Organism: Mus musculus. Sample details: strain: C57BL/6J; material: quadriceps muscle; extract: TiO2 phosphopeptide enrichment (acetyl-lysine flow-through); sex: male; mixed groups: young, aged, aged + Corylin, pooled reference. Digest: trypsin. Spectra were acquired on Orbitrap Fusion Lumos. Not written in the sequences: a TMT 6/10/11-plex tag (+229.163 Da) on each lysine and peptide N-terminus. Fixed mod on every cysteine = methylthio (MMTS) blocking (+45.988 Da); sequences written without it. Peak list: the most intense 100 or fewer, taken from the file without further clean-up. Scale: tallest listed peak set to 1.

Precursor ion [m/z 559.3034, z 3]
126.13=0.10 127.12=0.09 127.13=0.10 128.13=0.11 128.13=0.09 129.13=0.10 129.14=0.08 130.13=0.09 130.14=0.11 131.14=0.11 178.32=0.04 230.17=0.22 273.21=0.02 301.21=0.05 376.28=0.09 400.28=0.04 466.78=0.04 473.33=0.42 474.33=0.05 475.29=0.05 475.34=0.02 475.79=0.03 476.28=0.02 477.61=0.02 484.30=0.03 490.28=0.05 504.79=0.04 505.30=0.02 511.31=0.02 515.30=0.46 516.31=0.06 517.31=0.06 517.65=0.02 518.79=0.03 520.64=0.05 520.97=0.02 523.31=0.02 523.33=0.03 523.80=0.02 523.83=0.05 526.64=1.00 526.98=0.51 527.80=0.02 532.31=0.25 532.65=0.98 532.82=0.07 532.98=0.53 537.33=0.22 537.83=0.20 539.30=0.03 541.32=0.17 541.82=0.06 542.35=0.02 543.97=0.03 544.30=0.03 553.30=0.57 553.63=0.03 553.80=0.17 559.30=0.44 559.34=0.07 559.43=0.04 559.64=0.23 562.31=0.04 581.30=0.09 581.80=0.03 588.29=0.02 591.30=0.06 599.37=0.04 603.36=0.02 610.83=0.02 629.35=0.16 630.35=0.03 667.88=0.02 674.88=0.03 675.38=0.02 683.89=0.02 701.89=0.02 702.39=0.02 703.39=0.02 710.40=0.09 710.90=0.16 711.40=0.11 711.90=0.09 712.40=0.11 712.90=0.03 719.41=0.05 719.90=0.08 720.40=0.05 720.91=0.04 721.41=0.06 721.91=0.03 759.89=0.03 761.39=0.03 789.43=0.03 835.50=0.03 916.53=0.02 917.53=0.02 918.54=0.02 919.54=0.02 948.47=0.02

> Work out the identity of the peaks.
376.28,y(1) +K
473.33,y(2) +P
581.30,y(8) 2+
301.21,b(1) +A
400.28,b(2) +V
515.30,b(3) +D
629.35,b(4) +N
490.28,b(7) 2+ +PPR
518.79,b(8) 2+ +G
542.35,y(3)-H3PO4
599.37,y(4)-H3PO4
475.29,y(7)-H3PO4 2+
532.31,y(8)-H3PO4 2+
273.21,a(1)
526.64,precursor-H3PO4 3+
553.30,precursor-H2O 3+
559.30,precursor 3+
230.17,whole tag
126.13,reporter ion
127.12,reporter ion
127.13,reporter ion
128.13,reporter ion
128.13,reporter ion
129.13,reporter ion
129.14,reporter ion
130.13,reporter ion
130.14,reporter ion
131.14,reporter ion
474.33,y(2) M+1
516.31,b(3) M+1
526.98,precursor-H3PO4 3+ M+1
532.82,y(8)-H3PO4 2+ M+1
553.63,precursor-H2O 3+ M+1
559.64,precursor 3+ M+1
581.80,y(8) 2+ M+1
630.35,b(4) M+1

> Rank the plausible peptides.
AVDNPPRGS(+79.97)PK
Conf.: secure, 99%

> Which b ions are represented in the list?
b1, b2, b3, b4, b7 and b8.

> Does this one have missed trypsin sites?
1, namely after R7.

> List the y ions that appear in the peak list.
y1, y2 and y8.

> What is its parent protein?
RNA polymerase II-associated protein 3 (Rpap3, Q9D706), residues 421 to 431.